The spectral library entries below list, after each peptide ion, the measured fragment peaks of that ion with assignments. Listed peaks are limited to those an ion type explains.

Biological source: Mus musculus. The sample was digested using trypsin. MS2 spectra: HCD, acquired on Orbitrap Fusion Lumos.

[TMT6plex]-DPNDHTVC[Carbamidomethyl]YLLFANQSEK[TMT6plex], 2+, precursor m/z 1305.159
230.170|554 (intact tag)
327.130|66 (int PND)
345.197|695 (b1)
376.276|397 (y1)
437.186|64 (int C[Carbamidomethyl]YL)
464.189|87 (int PNDH)
505.319|155 (y2)
556.293|94 (b3)
565.237|83 (int PNDHT)
592.351|224 (y3)
664.305|56 (int PNDHTV)
671.320|1000 (b4)
703.384|66 (y4-NH3)
720.409|155 (y4)
780.383|66 (a5)
808.379|251 (b5)
817.429|53 (y5-NH3)
834.452|251 (y5)
881.431|51 (a6)
882.434|55 (a6 isotope)
891.416|50 (b6-H2O)
905.489|289 (y6)
909.426|167 (b6)
980.501|47 (a7)
990.485|50 (b7-H2O)
1008.496|114 (b7)
1052.558|342 (y7)
1140.530|41 (a8)
1165.641|211 (y8)
1168.525|64 (b8)
1278.725|98 (y9)
1279.729|115 (y9 isotope)
1296.651|51 (prec-NH3++)
1331.588|109 (b9)
1441.789|61 (y10)
1442.790|73 (y10 isotope)
1444.672|85 (b10)
1445.676|118 (b10 isotope)
1557.755|58 (b11)
1558.758|82 (b11 isotope)
1601.817|86 (y11)
1602.821|119 (y11 isotope)
Estimated confidence: 99%